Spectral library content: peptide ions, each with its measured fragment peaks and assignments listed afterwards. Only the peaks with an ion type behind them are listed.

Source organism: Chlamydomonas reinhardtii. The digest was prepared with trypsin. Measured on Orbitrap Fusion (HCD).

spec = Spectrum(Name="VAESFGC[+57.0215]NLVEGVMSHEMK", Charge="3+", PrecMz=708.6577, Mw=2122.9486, m_z=[120.081, 129.102, 143.118, 171.113, 173.092, 201.087, 207.113, 218.059, 228.134, 235.107, 275.080, 278.153, 300.155, 332.102, 369.176, 389.184, 407.196, 445.186, 485.181, 515.229, 524.234, 544.254, 573.767, 608.940, 631.287, 687.331, 702.987, 762.327, 767.347, 787.343, 795.857, 861.397, 865.353, 869.390, 912.907, 918.417, 968.424, 977.428, 1012.947, 1029.448, 1047.459, 1146.527, 1259.610], intensity=[18, 7, 86, 79, 8, 21, 10, 10, 8, 9, 11, 11, 19, 11, 7, 11, 13, 11, 13, 13, 7, 26, 7, 8, 30, 9, 8, 43, 23, 8, 98, 7, 11, 68, 73, 66, 26, 92, 64, 18, 100, 53, 15], assignment=["immonium F", "y1-18", "a2", "b2", "int AE-28", "int AE", "int SF-28", "int GC[+57.0215]", "int NL", "int SF", "int C[+57.0215]N", "y2", "b3", "int GC[+57.0215]N", "b4-18", "y3-18", "y3", "int GC[+57.0215]NL", "int MSHE", "y9-18^2", "y9^2", "y4", "y10^2", "y16^3", "y5", "y12^2", "p-17^3", "y6", "y13^2", "y14-17^2", "y14^2", "y7", "b8", "y15^2", "y16^2", "y8", "y17-18^2", "y17^2", "y18^2", "y9-18", "y9", "y10", "y11"])
ID confidence: 0.99

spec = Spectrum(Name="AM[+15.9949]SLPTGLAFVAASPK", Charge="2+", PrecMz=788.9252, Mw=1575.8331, m_z=[219.080, 244.165, 288.101, 306.112, 331.197, 391.200, 401.185, 419.195, 473.272, 579.829, 587.320, 719.408, 1061.601, 1140.642, 1158.650, 1358.763], intensity=[43, 9, 50, 44, 6, 9, 28, 10, 5, 8, 7, 6, 10, 10, 100, 6], assignment=["b2", "y2", "b3-18", "b3", "y3", "a4", "b4-18", "b4", "y5", "y12^2", "int PTGLAF", "y7", "y11", "y12-18", "y12", "y14"])
ID confidence: 0.99

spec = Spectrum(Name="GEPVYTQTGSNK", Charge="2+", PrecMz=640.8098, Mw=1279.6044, m_z=[129.102, 159.076, 405.210, 461.238, 506.257, 538.771, 547.777, 634.318, 735.363, 898.426, 997.495, 1094.547], intensity=[7, 10, 8, 7, 8, 10, 100, 7, 24, 63, 9, 9], assignment=["y1-18", "a2", "y4", "int PVYT", "y5", "y10-18^2", "y10^2", "y6", "y7", "y8", "y9", "y10"])
ID confidence: 0.99

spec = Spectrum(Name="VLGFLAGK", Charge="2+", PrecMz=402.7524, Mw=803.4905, m_z=[120.081, 129.102, 130.086, 147.113, 177.102, 185.165, 186.124, 204.134, 205.097, 213.160, 275.171, 318.181, 388.255, 389.218, 535.324, 592.345, 705.430], intensity=[13, 14, 6, 15, 10, 91, 8, 40, 7, 19, 45, 44, 15, 8, 6, 100, 38], assignment=["immonium F", "y1-18", "y1-17", "y1", "int GF-28", "a2", "y2-18", "y2", "int GF", "b2", "y3", "int LGF", "y4", "int GFLA", "y5", "y6", "y7"])
ID confidence: 0.99

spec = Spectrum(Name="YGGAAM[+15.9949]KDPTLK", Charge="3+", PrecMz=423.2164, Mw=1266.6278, m_z=[129.102, 130.086, 136.076, 147.113, 221.092, 458.297, 460.249, 492.280, 520.790, 524.280, 552.789, 701.419, 784.459], intensity=[17, 13, 100, 16, 6, 23, 4, 4, 5, 5, 12, 8, 5], assignment=["y1-18", "y1-17", "immonium Y", "y1", "b2", "y4", "y8^2", "y10-64^2", "y11-64^2", "y10^2", "y11^2", "y6", "y7-64"])
ID confidence: 0.99